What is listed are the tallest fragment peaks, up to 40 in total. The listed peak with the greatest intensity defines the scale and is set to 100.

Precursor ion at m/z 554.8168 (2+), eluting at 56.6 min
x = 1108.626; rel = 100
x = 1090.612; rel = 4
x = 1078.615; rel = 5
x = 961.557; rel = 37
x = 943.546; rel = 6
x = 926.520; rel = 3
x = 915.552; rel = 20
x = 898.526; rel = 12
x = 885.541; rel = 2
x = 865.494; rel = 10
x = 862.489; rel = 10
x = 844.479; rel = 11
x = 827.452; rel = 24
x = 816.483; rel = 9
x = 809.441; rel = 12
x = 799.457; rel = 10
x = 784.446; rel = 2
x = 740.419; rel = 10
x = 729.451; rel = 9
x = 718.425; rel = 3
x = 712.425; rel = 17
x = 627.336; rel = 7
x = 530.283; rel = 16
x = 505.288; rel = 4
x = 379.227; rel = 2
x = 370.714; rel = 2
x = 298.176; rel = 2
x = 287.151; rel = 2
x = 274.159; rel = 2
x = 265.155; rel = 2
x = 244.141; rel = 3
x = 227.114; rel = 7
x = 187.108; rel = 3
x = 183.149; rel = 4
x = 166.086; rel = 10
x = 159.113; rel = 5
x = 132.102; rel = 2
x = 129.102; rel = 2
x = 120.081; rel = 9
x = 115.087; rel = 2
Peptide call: SRFRPISVF
Confidence: near certain
Formula: C52H81N15O12
Calculated monoisotopic mass: 1107.6189 Da
Mass error: +0.1 ppm
Share of listed intensity explained: 64%
Bond coverage: 6 of 8
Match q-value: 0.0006
From protein: DDB1- and CUL4-associated factor 1 (DCAF1, Q9Y4B6)
Precursor neutral mass: 1107.619 Da
Peak identities:
x = 1108.626; rel = 100; ion = parent+
x = 1090.612; rel = 4; ion = ?
x = 1078.615; rel = 5; ion = ?
x = 961.557; rel = 37; ion = ?
x = 943.546; rel = 6; ion = b8+
x = 926.520; rel = 3; ion = b8-NH3+
x = 915.552; rel = 20; ion = a8+
x = 898.526; rel = 12; ion = ?
x = 885.541; rel = 2; ion = ?
x = 865.494; rel = 10; ion = y7+
x = 862.489; rel = 10; ion = ?
x = 844.479; rel = 11; ion = b7+
x = 827.452; rel = 24; ion = b7-NH3+
x = 816.483; rel = 9; ion = a7+
x = 809.441; rel = 12; ion = ?
x = 799.457; rel = 10; ion = ?
x = 784.446; rel = 2; ion = ?
x = 740.419; rel = 10; ion = b6-NH3+
x = 729.451; rel = 9; ion = ?
x = 718.425; rel = 3; ion = y6+
x = 712.425; rel = 17; ion = ?
x = 627.336; rel = 7; ion = b5-NH3+
x = 530.283; rel = 16; ion = b4-NH3+
x = 505.288; rel = 4; ion = ?
x = 379.227; rel = 2; ion = b6++
x = 370.714; rel = 2; ion = b6-NH3++
x = 298.176; rel = 2; ion = int PIS
x = 287.151; rel = 2; ion = ?
x = 274.159; rel = 2; ion = b4++
x = 265.155; rel = 2; ion = y2+
x = 244.141; rel = 3; ion = b2+
x = 227.114; rel = 7; ion = b2-NH3+
x = 187.108; rel = 3; ion = ?
x = 183.149; rel = 4; ion = ?
x = 166.086; rel = 10; ion = y1+
x = 159.113; rel = 5; ion = ?
x = 132.102; rel = 2; ion = ?
x = 129.102; rel = 2; ion = ?
x = 120.081; rel = 9; ion = immonium F
x = 115.087; rel = 2; ion = ?

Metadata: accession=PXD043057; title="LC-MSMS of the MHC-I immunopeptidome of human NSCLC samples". Species of origin: Homo sapiens. Sample conditions: material: lung tumor tissue; clinical group: non-small cell lung carcinoma; extract: MHC class I immunoprecipitation (W6/32), eluted peptides. No protease step here; the peptides were measured undigested. The data come from orbitrap.